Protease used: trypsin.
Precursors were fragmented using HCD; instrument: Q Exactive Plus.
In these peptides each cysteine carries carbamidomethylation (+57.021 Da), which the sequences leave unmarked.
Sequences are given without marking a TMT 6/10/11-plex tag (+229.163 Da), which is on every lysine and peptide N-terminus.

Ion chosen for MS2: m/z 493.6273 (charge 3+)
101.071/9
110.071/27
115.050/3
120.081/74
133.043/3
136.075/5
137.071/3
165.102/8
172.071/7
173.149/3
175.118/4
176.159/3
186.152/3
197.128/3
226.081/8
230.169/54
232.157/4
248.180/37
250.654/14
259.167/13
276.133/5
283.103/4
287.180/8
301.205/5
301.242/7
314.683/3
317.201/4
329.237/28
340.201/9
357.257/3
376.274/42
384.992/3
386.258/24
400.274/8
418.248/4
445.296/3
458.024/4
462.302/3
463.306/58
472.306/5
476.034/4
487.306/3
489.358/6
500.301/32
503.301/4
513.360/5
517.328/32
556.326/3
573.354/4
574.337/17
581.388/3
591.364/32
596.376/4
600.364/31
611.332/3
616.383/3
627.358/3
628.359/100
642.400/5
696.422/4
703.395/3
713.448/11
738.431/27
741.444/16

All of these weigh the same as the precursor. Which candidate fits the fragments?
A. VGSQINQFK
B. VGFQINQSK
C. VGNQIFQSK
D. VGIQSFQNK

VGNQIFQSK, choice C.

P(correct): 99%
Assignments: 101.07 (Imm-Q); 120.08 (Imm-F); 172.07 (int(GN)); 230.17 (cleaved tag); 232.16 (y2++); 276.13 (int(FQ)); 287.18 (y3-H2O++); 301.24 (a1+); 329.24 (b1+); 376.27 (y1+); 386.26 (b2+); 445.30 (y2-H2O+); 463.31 (y2+); 472.31 (a3+); 500.30 (b3+); 573.35 (y3-H2O+); 574.34 (y3-NH3+); 591.36 (y3+); 600.36 (a4+); 611.33 (b4-NH3+); 628.36 (b4+); 713.45 (a5+); 738.43 (y4+); 741.44 (b5+)